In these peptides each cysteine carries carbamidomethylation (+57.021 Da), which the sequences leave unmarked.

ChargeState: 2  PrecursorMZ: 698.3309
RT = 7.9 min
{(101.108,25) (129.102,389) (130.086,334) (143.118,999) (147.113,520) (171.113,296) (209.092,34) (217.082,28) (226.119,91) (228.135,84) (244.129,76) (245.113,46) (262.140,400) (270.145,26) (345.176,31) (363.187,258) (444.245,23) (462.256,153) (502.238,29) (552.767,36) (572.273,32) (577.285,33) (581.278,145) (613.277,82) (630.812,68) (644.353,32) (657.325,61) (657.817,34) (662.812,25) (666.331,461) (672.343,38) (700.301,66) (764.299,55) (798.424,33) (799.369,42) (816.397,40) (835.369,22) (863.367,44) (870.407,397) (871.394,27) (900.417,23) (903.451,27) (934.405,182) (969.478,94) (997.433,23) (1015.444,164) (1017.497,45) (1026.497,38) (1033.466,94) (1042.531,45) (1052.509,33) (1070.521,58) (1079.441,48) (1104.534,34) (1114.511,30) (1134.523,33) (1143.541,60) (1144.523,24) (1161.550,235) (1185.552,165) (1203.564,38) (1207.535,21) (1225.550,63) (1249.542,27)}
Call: AVGSNSRM(+15.99)DVTDK
Estimated probability: 98%
Precursor mass error: +0.9 ppm; Explained intensity: 83%; Bonds covered: 9 of 12; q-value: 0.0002; From protein: Protein-glutamine gamma-glutamyltransferase E (Tgm3, Q08189); Residues: 427-439; Taxon: Mus musculus; Measured neutral mass: 1394.647 Da
Ion assignments:
| m/z | ion |
|---|---|
| 147.113 | y1 |
| 262.140 | y2 |
| 363.187 | y3 |
| 462.256 | y4 |
| 577.285 | y5 |
| 1225.550 | y11 |
| 613.277 | y11^2+ |
| 662.812 | y12^2+ |
| 171.113 | b2 |
| 228.135 | b3 |
| 672.343 | b7 |
| 934.405 | b9 |
| 1033.466 | b10 |
| 1134.523 | b11 |
| 1249.542 | b12 |
| 129.102 | y1-18 |
| 130.086 | y1-17 |
| 244.129 | y2-18 |
| 245.113 | y2-17 |
| 345.176 | y3-18 |
| 444.245 | y4-18 |
| 903.451 | y8-64 |
| 1017.497 | y9-64 |
| 1104.534 | y10-64 |
| 1161.550 | y11-64 |
| 1207.535 | y11-18 |
| 581.278 | y11-64^2+ |
| 630.812 | y12-64^2+ |
| 870.407 | b9-64 |
| 969.478 | b10-64 |
| 1070.521 | b11-64 |
| 1185.552 | b12-64 |
| 143.118 | a2 |
| 666.331 | prec-64^2+ |
| 217.082 | int(TD) |
| 101.108 | Imm-K |

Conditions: Taxonomy: Mus musculus. The sample: treatment: germ-free. Digest: trypsin. How were the ions fragmented? By HCD.